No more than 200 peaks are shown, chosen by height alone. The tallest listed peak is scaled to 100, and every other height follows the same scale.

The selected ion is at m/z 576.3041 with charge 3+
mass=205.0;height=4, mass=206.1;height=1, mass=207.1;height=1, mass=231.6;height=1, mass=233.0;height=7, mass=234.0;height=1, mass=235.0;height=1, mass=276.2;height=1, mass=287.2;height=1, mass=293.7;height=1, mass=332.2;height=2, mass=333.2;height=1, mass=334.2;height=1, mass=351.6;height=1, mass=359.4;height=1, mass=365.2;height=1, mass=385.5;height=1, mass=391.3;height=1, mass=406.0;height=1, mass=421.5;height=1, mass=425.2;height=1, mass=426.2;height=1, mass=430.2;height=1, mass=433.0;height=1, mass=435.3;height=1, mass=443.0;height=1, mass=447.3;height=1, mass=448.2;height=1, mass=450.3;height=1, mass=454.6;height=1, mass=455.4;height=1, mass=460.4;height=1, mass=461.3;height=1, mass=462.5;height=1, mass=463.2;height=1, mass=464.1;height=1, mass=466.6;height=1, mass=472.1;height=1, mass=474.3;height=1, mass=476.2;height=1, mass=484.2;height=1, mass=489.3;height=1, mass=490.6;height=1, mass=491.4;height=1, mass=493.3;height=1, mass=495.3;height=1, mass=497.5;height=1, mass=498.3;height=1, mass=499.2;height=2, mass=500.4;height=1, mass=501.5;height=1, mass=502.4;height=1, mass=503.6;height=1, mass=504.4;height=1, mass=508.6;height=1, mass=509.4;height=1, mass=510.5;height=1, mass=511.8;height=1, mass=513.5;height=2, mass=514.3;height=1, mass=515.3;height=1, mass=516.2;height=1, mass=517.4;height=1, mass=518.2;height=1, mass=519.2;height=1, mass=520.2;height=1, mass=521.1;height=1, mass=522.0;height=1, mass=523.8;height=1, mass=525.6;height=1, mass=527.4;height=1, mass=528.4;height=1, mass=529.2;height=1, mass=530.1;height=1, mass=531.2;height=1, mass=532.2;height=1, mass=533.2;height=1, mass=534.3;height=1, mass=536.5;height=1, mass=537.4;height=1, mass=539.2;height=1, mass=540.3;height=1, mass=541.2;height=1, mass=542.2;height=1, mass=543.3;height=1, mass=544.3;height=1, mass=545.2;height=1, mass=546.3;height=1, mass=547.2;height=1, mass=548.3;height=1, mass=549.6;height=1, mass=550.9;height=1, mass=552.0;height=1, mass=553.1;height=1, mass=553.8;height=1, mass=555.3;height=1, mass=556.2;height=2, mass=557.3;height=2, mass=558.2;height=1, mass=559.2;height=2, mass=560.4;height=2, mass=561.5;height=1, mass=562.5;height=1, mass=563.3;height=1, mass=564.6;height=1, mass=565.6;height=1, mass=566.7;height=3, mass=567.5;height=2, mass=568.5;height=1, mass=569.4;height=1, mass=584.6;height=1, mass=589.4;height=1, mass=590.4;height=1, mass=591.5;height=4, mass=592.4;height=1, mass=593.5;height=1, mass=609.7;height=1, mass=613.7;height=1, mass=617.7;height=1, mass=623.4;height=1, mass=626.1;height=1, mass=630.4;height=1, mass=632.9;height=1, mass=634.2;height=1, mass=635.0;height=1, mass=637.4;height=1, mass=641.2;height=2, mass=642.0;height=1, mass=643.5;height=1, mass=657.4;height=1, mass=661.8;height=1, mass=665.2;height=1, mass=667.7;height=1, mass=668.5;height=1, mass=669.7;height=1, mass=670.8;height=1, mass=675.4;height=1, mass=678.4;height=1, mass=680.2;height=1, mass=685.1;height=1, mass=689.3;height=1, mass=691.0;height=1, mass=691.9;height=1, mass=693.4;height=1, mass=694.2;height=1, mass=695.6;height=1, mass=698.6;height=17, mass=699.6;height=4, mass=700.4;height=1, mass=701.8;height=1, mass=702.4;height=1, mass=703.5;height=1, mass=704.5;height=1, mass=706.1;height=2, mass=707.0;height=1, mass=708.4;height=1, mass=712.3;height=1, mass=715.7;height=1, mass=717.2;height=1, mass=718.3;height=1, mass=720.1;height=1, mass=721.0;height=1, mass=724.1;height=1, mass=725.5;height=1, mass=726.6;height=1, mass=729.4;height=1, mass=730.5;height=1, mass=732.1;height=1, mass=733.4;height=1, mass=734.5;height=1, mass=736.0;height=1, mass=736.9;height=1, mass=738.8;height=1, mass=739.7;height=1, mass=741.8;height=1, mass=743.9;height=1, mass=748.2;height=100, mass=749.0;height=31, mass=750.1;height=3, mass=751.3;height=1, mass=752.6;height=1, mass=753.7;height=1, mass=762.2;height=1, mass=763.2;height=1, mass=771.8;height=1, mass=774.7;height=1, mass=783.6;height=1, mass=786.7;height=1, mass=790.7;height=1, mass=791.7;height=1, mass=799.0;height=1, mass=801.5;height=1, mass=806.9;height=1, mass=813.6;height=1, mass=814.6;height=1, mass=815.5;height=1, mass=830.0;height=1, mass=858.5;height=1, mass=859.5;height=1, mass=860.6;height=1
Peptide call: TMVDVWHGVIEAIEK
How sure: high, 90%
Mods: none; Elemental formula: C78H123N19O23S; Mass error: +8.4 ppm; Explained intensity: 53%; Backbone bonds with an ion: 5 of 14; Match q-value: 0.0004; Protein: phosphoenolpyruvate--glycerone phosphotransferase (dhaL, A0AAW6XVB5); Location: 122-136; Organism: Streptococcus agalactiae; Stretches of unproven order: T1-M2, W6-V9, I10-K15
Assignments:
205.0 a2
233.0 b2
513.5 b9++
591.5 y10++
641.2 y11++
698.6 y12++
748.2 y13++

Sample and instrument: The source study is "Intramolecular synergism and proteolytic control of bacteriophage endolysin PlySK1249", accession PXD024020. The study covers Streptococcus agalactiae FSL S3-026 and Streptococcus dysgalactiae subsp. equisimilis SK1249. The study examines how the multidomain architecture of the Streptococcus dysgalactiae phage endolysin PlySK1249 (amidase, LysM binding and CHAP endopeptidase domains) contributes to lysis and how host cell wall proteases cleave it. LC-MS/MS was used for three purposes: peptidoglycan digests from the full enzyme and truncated constructs, gel bands of proteolysed endolysin, and size-exclusion fractions of a cell wall protein extract, to identify the proteases. enzyme=trypsin. Fragment m/z values are accurate only to about 0.5.